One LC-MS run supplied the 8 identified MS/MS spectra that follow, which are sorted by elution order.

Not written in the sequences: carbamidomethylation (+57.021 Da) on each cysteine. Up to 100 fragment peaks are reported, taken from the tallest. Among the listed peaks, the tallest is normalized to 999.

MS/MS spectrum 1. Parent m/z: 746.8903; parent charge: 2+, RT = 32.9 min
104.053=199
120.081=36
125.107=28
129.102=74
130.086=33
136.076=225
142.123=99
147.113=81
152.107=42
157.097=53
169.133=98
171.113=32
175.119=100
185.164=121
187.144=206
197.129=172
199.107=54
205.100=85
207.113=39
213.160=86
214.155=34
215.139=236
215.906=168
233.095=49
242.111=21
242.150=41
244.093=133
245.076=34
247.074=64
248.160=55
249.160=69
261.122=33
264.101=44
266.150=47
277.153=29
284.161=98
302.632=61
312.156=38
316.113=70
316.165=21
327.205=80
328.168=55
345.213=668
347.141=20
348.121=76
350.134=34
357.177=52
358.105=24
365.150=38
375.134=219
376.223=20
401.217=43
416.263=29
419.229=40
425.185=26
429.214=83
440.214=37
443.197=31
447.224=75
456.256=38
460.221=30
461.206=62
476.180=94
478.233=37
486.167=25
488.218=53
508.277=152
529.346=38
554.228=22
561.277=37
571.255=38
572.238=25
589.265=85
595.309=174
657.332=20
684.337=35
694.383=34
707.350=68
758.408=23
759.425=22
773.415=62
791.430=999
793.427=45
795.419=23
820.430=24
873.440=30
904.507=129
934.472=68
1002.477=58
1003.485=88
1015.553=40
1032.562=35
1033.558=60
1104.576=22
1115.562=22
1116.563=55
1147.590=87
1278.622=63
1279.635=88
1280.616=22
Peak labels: {"immonium M": 104.053, "y1-H2O": 129.102, "y1-NH3": 130.086, "immonium Y": 136.076, "y1": 147.113, "int. PT-CO": 171.113, "a2": 187.144, "b2-H2O": 197.129, "int. PT": 199.107, "int. TM-CO": 205.100, "int. QI-CO": 214.155, "b2": 215.139, "int. TM": 233.095, "int. QI": 242.150, "int. DQ": 244.093, "int. MD": 247.074, "y2": 248.160, "int. YP": 261.122, "int. PVS-H2O": 266.150, "int. PVS": 284.161, "y3-H2O": 327.205, "b3-H2O": 328.168, "y3": 345.213, "int. TMD": 348.121, "int. DQI": 357.177, "int. MDQ": 375.134, "b4-H2O": 443.197, "int. PVSY": 447.224, "b4": 461.206, "int. TMDQ": 476.180, "int. MDQI": 488.218, "y4": 508.277, "b5-H2O": 571.255, "b5-NH3": 572.238, "b5": 589.265, "y5": 595.309, "b6-H2O": 684.337, "y6": 694.383, "y7-H2O": 773.415, "y7": 791.430, "y8": 904.507, "y9-NH3": 1015.553, "y10": 1147.590}
Putative IDs: {"LTMDQIPVSYPTK": "99%"}
Elemental formula: C67H109N15O21S; Share of listed intensity explained: 66%; Bonds covered: 11 of 12; From protein: glutamine--fructose-6-phosphate transaminase (isomerizing) (EmuJ_000097800, A0A087VYF2); Residues: 222-234; Organism: Echinococcus multilocularis
Apparently also in the isolation window: VIYLEDNDIAAVR (2+), giving y1 175.119, b2 213.160, b3 376.223, y4 416.263, y5 529.346, y8 873.440, y10 1115.562

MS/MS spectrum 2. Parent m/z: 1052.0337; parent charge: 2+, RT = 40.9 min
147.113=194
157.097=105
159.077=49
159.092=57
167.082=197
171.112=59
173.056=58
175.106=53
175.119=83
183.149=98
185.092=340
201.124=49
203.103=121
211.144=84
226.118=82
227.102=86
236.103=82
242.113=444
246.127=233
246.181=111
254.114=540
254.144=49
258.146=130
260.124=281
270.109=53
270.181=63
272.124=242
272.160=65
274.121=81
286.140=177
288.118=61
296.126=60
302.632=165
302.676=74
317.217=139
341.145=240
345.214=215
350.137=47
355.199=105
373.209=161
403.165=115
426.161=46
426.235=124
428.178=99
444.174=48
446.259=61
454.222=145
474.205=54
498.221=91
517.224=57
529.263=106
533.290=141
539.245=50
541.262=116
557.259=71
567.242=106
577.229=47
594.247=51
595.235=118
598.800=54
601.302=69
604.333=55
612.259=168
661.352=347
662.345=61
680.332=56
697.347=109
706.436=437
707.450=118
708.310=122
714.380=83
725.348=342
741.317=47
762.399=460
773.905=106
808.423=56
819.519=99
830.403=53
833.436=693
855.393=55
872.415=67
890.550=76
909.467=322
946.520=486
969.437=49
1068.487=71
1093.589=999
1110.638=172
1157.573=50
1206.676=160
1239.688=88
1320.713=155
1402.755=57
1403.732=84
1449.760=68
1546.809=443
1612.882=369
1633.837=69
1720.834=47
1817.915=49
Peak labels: {"y1": 147.113, "b2": 173.056, "y2": 246.181, "int. PSS-H2O": 254.114, "a3": 258.146, "int. ASE-H2O": 270.109, "int. PSS": 272.124, "b3": 286.140, "int. ASE": 288.118, "y3": 317.217, "int. PEN": 341.145, "int. GIPS": 355.199, "int. SPEN": 428.178, "y4": 446.259, "int. PSSPE": 498.221, "a6": 529.263, "y5": 533.290, "b6-H2O": 539.245, "b6": 557.259, "int. PENIF": 601.302, "y6": 604.333, "int. PSSPEN": 612.259, "y7": 661.352, "int. PENIFL": 714.380, "y8": 762.399, "y15++": 773.905, "y16-H2O++": 808.423, "y9": 833.436, "y18++": 909.467, "y10": 946.520, "y11": 1093.589, "y12": 1206.676, "y13": 1320.713, "y14": 1449.760, "y15": 1546.809, "y16": 1633.837, "y18": 1817.915}
Putative IDs: {"DGIPSSPENIFLATGASEAVK": "99%"}
Elemental formula: C92H147N23O33; Share of listed intensity explained: 51%; Bonds covered: 18 of 20; From protein: alanine transaminase (EmuJ_000475400, A0A068Y5S3); Residues: 151-171; Organism: Echinococcus multilocularis

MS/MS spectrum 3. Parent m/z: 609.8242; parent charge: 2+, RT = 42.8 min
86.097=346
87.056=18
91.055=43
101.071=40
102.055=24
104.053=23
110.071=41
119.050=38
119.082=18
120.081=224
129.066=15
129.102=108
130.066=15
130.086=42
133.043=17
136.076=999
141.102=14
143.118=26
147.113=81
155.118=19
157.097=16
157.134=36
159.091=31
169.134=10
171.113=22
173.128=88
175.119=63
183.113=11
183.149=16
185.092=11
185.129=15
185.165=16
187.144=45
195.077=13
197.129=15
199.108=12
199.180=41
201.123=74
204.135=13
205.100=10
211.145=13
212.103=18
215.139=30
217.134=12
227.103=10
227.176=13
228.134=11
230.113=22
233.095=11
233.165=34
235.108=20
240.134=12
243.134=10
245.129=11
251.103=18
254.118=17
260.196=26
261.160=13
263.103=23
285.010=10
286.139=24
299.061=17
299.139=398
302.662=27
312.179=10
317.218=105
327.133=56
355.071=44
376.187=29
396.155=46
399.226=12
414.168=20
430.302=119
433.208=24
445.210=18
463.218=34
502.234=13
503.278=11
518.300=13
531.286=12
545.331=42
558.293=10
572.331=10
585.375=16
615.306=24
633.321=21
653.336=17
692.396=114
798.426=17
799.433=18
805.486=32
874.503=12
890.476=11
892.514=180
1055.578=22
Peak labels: {"immonium L/I": 86.097, "immonium F": 120.081, "y1-H2O": 129.102, "y1-NH3": 130.086, "immonium Y": 136.076, "int. LG-CO": 143.118, "y1": 147.113, "int. LG": 171.113, "int. SI-CO": 173.128, "int. SI-H2O": 183.113, "int. SI": 201.123, "int. IF-CO": 233.165, "int. FD-CO": 235.108, "int. YS": 251.103, "y2": 260.196, "int. IF": 261.160, "int. FD": 263.103, "int. DLG": 286.139, "a2": 299.139, "y3": 317.218, "b2": 327.133, "int. IFD": 376.187, "b3-H2O": 396.155, "int. DLGL": 399.226, "b3": 414.168, "y4": 430.302, "int. FDLG": 433.208, "int. SIFD": 463.218, "y5": 545.331, "y6": 692.396, "y7": 805.486, "y8-H2O": 874.503, "y8": 892.514, "y9": 1055.578}
Putative IDs: {"YYSIFDLGLK": "99%"}
Elemental formula: C60H87N11O16; Share of listed intensity explained: 74%; Bonds covered: 9 of 9; From protein: Cathepsin d lysosomal aspartyl protease (EmuJ_000970500, A0A068YB50); Residues: 368-377; Organism: Echinococcus multilocularis

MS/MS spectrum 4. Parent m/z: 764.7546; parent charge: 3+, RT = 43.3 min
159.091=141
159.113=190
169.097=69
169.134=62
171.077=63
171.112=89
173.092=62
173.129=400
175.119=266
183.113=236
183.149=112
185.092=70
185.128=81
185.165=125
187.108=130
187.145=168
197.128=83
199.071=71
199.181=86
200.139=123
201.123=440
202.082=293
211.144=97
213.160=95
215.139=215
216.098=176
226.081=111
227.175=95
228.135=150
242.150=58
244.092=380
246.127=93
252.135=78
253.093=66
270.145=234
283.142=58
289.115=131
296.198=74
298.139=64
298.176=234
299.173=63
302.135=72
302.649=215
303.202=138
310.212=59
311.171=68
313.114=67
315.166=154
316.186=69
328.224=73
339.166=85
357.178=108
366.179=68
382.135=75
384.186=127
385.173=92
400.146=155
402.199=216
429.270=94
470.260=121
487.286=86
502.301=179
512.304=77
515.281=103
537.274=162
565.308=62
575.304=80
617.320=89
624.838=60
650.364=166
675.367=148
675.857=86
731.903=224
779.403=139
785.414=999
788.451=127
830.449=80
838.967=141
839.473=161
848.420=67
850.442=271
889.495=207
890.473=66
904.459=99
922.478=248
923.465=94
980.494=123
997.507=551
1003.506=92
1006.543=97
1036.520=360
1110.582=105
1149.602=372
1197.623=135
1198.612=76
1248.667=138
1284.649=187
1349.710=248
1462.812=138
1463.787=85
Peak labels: {"a2": 173.129, "b2-H2O": 183.113, "b2": 201.123, "int. AGV": 228.135, "b3-H2O": 270.145, "int. SSN": 289.115, "int. LTT-H2O": 298.176, "y3": 303.202, "int. TIL-H2O": 310.212, "int. SNL": 315.166, "int. LTT": 316.186, "int. TIL": 328.224, "b4-H2O": 384.186, "b4-NH3": 385.173, "b4": 402.199, "int. LTTI": 429.270, "a5": 487.286, "y5": 502.301, "b5": 515.281, "y11++": 575.304, "y6": 617.320, "y12++": 624.838, "y13++": 675.367, "y14++": 731.903, "y8": 785.414, "y15++": 788.451, "y16++": 838.967, "y16++ iso1": 839.473, "y17++": 889.495, "y9-H2O": 904.459, "y9": 922.478, "y10": 1036.520, "y11": 1149.602, "y12": 1248.667, "y13": 1349.710, "y14": 1462.812}
Putative IDs: {"LSSNLTTILTVLNHPADQAGVK": "99%"}
Elemental formula: C100H170N28O33; Share of listed intensity explained: 48%; Bonds covered: 15 of 21; From protein: Bromodomain containing 2 (EmuJ_000332900, A0A068XTP8); Residues: 384-405; Organism: Echinococcus multilocularis
Apparently also in the isolation window: NESSIFAELGAFSR (2+), giving y1 175.119, b2 244.092, y5 537.274, y6 650.364, y7 779.403, y8 850.442, y9 997.507, y11 1197.623

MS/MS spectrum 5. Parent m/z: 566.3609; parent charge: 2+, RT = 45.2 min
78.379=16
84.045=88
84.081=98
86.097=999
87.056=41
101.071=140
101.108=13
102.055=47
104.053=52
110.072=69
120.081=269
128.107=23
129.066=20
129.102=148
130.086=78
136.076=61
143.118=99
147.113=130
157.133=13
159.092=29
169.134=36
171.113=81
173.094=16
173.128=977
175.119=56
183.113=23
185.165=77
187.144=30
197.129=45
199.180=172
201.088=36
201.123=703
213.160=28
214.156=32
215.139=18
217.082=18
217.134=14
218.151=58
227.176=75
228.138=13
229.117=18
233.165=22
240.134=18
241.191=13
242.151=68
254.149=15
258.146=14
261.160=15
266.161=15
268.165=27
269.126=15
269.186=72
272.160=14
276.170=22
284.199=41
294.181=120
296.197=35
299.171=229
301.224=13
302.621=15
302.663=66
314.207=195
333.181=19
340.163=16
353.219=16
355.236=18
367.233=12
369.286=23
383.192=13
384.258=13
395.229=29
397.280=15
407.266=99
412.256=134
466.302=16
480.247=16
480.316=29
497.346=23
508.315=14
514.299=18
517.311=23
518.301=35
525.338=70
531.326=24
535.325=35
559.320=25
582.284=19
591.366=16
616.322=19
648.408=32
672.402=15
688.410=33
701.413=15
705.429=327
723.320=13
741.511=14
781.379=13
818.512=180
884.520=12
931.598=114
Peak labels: {"immonium Q-NH3": 84.045, "immonium K-NH3": 84.081, "immonium L/I": 86.097, "immonium Q": 101.071, "immonium K": 101.108, "immonium F": 120.081, "y1-H2O": 129.102, "y1-NH3": 130.086, "int. LG-CO": 143.118, "y1": 147.113, "int. LG": 171.113, "a2": 173.128, "b2-H2O": 183.113, "int. LL-CO": 199.180, "b2": 201.123, "int. LQ-CO": 214.156, "int. LL": 227.176, "int. IF-CO": 233.165, "int. LQ": 242.151, "int. IF": 261.160, "y2-H2O": 276.170, "int. LLG": 284.199, "y2": 294.181, "b3-H2O": 296.197, "int. GLQ": 299.171, "b3": 314.207, "y6++": 353.219, "int. LQI": 355.236, "int. LLLG": 397.280, "y3": 407.266, "int. LGLQ": 412.256, "y8++": 466.302, "y4-H2O": 517.311, "y4-NH3": 518.301, "y4": 535.325, "y5": 648.408, "y6": 705.429, "y7": 818.512, "y8": 931.598}
Putative IDs: {"SLLLGLQIFK": "99%"}
Elemental formula: C55H94N12O13; Share of listed intensity explained: 78%; Bonds covered: 8 of 9; From protein: Sorting and assembly machinery component 50 (EmuJ_000320200, A0A068Y267); Residues: 57-66; Organism: Echinococcus multilocularis

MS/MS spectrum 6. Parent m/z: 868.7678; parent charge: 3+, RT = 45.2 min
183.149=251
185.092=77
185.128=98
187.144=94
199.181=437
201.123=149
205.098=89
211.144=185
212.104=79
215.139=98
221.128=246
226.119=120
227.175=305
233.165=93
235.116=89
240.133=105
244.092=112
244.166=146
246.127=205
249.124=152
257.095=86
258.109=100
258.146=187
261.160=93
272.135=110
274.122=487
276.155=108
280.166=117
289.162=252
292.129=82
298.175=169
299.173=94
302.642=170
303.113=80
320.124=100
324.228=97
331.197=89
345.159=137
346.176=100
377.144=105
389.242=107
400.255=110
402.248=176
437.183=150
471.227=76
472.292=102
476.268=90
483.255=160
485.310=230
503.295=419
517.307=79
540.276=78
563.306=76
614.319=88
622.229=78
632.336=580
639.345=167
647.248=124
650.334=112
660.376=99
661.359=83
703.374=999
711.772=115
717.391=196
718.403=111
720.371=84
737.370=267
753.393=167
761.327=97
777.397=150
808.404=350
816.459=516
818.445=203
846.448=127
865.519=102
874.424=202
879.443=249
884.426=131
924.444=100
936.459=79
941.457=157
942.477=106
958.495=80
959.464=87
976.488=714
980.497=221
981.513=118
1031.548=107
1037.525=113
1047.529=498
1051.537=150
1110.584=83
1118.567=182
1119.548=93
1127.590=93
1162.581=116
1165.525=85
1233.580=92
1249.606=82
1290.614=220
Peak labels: {"a2": 199.181, "b2": 227.175, "int. LSG-H2O": 240.133, "int. GDA": 244.092, "int. DAA": 258.109, "int. LSG": 258.146, "y2-NH3": 272.135, "int. PLS-H2O": 280.166, "y2": 289.162, "int. PLS": 298.175, "int. NMG": 303.113, "int. FGD": 320.124, "b3": 324.228, "int. VNM": 345.159, "int. GFGD": 377.144, "y3": 402.248, "int. PLSGQ": 483.255, "y4": 503.295, "int. PLSGQG": 540.276, "y5": 632.336, "y6": 703.374, "y7": 816.459, "b9": 865.519, "y8-NH3": 959.464, "y8": 976.488, "y9": 1047.529, "y10": 1118.567, "y11": 1233.580, "y12": 1290.614}
Putative IDs: {"ILPLSGQGVNMGFGDAACLAETINR": "99%"}
Elemental formula: C111H182N32O36S2; Share of listed intensity explained: 43%; Bonds covered: 14 of 24; From protein: Ubiquinone biosynthesis monooxygenase COQ6 (EmuJ_000422500, A0A068Y403); Residues: 370-394; Organism: Echinococcus multilocularis

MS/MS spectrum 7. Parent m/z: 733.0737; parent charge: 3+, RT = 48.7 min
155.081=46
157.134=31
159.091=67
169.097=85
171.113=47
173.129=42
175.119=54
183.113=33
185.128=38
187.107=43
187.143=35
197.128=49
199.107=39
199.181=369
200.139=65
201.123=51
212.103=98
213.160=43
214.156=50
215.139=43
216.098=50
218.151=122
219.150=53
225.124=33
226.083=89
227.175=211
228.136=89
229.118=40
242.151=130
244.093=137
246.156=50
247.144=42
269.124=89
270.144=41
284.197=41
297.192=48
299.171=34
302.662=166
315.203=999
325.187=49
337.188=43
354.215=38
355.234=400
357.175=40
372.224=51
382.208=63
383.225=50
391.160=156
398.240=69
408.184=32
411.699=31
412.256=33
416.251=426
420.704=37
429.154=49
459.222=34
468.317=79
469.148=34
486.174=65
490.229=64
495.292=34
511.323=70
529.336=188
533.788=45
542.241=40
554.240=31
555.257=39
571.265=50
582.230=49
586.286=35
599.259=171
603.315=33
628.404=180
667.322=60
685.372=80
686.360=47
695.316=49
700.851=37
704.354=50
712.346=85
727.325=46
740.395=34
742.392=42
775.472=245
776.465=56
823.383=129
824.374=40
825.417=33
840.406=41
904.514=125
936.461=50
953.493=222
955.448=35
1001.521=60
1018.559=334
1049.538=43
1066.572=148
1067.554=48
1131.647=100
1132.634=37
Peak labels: {"int. GP": 155.081, "int. PA": 169.097, "int. LG": 171.113, "int. LT-CO": 187.143, "int. LT-H2O": 197.128, "int. TP": 199.107, "a2": 199.181, "y2-H2O": 200.139, "y2-NH3": 201.123, "int. PN": 212.103, "int. VL": 213.160, "int. LQ-CO": 214.156, "int. LT": 215.139, "int. NE-CO": 216.098, "y2": 218.151, "int. FV-CO": 219.150, "int. NE-H2O": 226.083, "b2": 227.175, "int. NL": 228.136, "int. LQ": 242.151, "int. NE": 244.093, "int. FV": 247.144, "int. GPN": 269.124, "int. TPA": 270.144, "y3-H2O": 297.192, "int. QLG": 299.171, "y3": 315.203, "int. PNL": 325.187, "b3": 355.234, "int. LNE": 357.175, "int. GPNL": 382.208, "int. NEF": 391.160, "y4-H2O": 398.240, "int. LQLG": 412.256, "y4": 416.251, "int. CGPN": 429.154, "b4": 468.317, "int. NEFV": 490.229, "y5-H2O": 511.323, "y5": 529.336, "y6": 628.404, "b6": 685.372, "b7": 742.392, "y7": 775.472, "y8": 904.514, "b9-NH3": 936.461, "b9": 953.493, "y9": 1018.559, "b10-NH3": 1049.538, "b10": 1066.572, "y10": 1131.647}
Putative IDs: {"LLQLGCGPNLLNEFVLTPAK": "99%"}
Elemental formula: C100H165N25O28S; Share of listed intensity explained: 72%; Bonds covered: 15 of 19; From protein: Alpha adducin (EmuJ_000104300, A0A087VY88); Residues: 278-297; Organism: Echinococcus multilocularis

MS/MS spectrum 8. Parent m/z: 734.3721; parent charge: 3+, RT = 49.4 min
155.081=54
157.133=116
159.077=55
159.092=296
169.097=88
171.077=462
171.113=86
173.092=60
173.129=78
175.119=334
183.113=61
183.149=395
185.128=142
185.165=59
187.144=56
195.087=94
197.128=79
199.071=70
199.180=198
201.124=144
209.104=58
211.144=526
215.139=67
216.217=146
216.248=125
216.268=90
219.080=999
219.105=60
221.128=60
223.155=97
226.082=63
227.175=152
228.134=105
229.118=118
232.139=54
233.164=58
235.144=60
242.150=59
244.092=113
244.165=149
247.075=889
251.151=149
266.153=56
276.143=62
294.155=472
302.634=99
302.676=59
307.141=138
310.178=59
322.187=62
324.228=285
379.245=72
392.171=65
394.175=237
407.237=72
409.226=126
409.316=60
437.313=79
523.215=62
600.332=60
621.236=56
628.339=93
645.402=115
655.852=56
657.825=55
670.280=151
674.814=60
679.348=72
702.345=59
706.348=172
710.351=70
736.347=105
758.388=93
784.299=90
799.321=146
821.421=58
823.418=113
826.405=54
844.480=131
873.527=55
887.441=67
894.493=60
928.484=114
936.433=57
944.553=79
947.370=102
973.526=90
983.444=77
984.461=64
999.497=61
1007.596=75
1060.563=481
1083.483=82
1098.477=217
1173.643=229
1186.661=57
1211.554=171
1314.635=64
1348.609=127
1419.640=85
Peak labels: {"a2": 219.080, "b2": 247.075, "y2": 307.141, "int. LAH": 322.187, "int. PLI": 324.228, "y3": 394.175, "int. PLIL": 437.313, "y4": 523.215, "int. PLILAH": 645.402, "y5": 670.280, "y11++": 674.814, "y6": 799.321, "y14++": 823.418, "y16++": 928.484, "y8": 983.444, "y9": 1098.477, "y10": 1211.554, "y11": 1348.609, "y12": 1419.640}
Putative IDs: {"DMVPLILAHLDAIEFESCK": "99%"}
Elemental formula: C98H157N23O30S2; Share of listed intensity explained: 31%; Bonds covered: 13 of 18; From protein: Calcium binding protein 39 (EmuJ_000203600, A0A087W0P8); Residues: 128-146; Organism: Echinococcus multilocularis

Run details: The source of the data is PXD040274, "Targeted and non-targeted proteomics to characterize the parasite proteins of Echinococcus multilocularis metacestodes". Source species: Echinococcus multilocularis. The digest was prepared with trypsin. Note that fragmentation was by HCD.